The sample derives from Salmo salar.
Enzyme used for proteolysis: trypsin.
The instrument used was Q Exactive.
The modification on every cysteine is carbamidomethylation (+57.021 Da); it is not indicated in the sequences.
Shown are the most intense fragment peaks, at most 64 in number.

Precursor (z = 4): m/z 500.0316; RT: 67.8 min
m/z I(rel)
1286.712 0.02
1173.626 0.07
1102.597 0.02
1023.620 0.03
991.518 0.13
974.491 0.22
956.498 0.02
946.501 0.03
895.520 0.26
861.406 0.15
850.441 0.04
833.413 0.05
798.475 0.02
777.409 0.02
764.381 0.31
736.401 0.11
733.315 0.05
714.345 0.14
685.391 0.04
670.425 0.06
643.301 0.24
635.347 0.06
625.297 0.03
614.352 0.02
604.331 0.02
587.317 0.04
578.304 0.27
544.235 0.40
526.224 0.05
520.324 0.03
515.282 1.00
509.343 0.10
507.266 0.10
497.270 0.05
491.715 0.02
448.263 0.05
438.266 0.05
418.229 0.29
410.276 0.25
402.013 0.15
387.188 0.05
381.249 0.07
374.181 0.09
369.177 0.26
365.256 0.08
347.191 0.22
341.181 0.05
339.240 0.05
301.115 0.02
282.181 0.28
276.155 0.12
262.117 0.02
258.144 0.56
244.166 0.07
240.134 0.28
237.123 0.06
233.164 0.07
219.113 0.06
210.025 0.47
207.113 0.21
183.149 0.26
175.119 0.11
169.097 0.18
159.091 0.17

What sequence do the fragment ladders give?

For the precursor at m/z 500.0316 in charge state 4+, the neutral mass is 1996.097 Da.

y series, C-terminal residue first, counted from water plus a proton (19.018):
y2 276.155: +257.137 = a gap consistent with E + K, or R + T
y3 347.191: +71.036 = A
y4 418.229: +71.038 = A
y5 515.282: +97.053 = P
y6 614.352: +99.070 = V
y7 685.391: +71.039 = A
y8 798.475: +113.084 = L/I
y9 895.520: +97.045 = P
y10 1023.620: +128.100 = K
Subtracting the last y ion from MH+: 973.48 = residues not identified by this step

b ions read from the N-terminal end; the starting point is a proton (1.007):
b ion 544.235: +543.228 = residues not identified by this step
b ion 643.301: +99.066 = V
b ion 714.345: +71.044 = A
b ion 861.406: +147.061 = F
b ion 974.491: +113.085 = L/I
b ion 1102.597: +128.106 = K

Putting the steps together: <gap 543.228>VAFLKPLAVPAA<gap 257.137>. This is not a full sequence. Any L could be I.

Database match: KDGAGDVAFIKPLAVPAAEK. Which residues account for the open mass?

543.228: KDGAGD, 543.229 by calculation
257.137: EK, 257.138 by calculation
The whole peptide comes to 1996.099 Da, against 1996.097 measured.

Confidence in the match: almost certain
Annotated peaks:
169.097: internal PA
219.113: internal AF
240.134: internal PAA
258.144: y5^2
276.155: y2
282.181: internal PLA
301.115: internal DGAG
339.240: internal IKP
347.191: y3
369.177: internal PAAE
381.249: internal PLAV
410.276: internal KPLA
418.229: y4
448.263: y9^2
497.270: y5-18
515.282: y5
526.224: b6-18
544.235: b6
614.352: y6
625.297: b7-18
643.301: b7
685.391: y7
714.345: b8
798.475: y8
833.413: a9
861.406: b9
895.520: y9
946.501: a10
956.498: b10-18
974.491: b10
1023.620: y10
1102.597: b11